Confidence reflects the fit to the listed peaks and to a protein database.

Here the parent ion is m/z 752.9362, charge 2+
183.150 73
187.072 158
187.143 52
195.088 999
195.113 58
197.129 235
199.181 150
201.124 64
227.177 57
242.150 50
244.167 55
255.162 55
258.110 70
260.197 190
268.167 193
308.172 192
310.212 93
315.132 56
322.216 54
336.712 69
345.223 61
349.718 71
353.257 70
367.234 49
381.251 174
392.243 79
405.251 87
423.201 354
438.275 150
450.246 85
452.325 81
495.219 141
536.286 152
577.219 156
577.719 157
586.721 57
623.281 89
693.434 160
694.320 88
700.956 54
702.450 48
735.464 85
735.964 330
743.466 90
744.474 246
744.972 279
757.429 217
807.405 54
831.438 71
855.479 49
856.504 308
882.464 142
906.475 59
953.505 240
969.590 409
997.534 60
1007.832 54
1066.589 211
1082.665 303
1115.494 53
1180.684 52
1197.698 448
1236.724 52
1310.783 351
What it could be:
* GHIDILVNNAGLIR [probable, 90%]
Modified residues: none; Chemical formula: C66H113N21O19; Intensity explained: 43%; Observed mass: 1503.858 Da; Peptide ends: one end was not made by the enzyme
Peak assignments: 195.088 = b2 | 199.181 = internal IL-28 | 227.177 = internal IL | 242.150 = internal AGL | 308.172 = b3 | 423.201 = b4 | 536.286 = b5 | 757.429 = y7 | 856.504 = y8 | 969.590 = y9 | 1082.665 = y10 | 1180.684 = y11-17 | 1197.698 = y11 | 1310.783 = y12

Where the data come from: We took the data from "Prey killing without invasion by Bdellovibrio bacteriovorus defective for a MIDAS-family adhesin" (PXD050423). Sample details: organism: Escherichia coli prey with Bdellovibrio bacteriovorus predator; strain: B. bacteriovorus HD100 Δbd0875 on E. coli S17-1; material: empty bdelloplasts enriched by Percoll gradient; genotype: predator deletion of bd0875 (MIDAS adhesin). Protease for the digest: trypsin. Instrument: Q Exactive; fragmentation: HCD.